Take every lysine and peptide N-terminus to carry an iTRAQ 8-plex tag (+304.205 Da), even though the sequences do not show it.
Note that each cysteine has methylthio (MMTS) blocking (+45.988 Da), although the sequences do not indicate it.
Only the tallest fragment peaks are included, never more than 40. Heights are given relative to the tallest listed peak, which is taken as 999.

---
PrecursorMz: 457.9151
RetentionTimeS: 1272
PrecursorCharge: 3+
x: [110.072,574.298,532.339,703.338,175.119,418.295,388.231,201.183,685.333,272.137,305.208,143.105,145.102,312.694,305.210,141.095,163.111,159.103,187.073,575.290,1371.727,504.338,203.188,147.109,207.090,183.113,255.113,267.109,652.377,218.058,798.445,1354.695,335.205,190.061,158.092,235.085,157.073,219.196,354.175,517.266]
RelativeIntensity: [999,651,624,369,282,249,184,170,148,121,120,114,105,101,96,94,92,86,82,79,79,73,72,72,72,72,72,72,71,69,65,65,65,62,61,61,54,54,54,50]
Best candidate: INHEGEVNR
Estimated probability: 0.99
Molecular formula: C50[13C]7H94N19[15N]O19 | Explained intensity: 71% | Neutral mass: 1370.723 Da | Residues the ladder does not order: V7-N8
Peak labels: 110.072 -> immonium H | 574.298 -> y5 | 532.339 -> b2 | 703.338 -> y6 | 175.119 -> y1 | 418.295 -> b1 | 388.231 -> y3 | 685.333 -> y6-H2O | 272.137 -> y2-NH3 | 305.210 -> cleaved tag | 187.073 -> internal EG | 1371.727 -> prec | 504.338 -> a2 | 267.109 -> internal HE | 652.377 -> b3-NH3 | 798.445 -> b4 | 335.205 -> b3++ | 158.092 -> y1-NH3 | 517.266 -> y4

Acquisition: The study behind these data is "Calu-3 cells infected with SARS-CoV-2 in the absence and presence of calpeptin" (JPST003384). The material is from Homo sapiens. Sample conditions: strain: Calu-3; material: cells. Cleavage enzyme: trypsin. The instrument was TripleTOF 5600.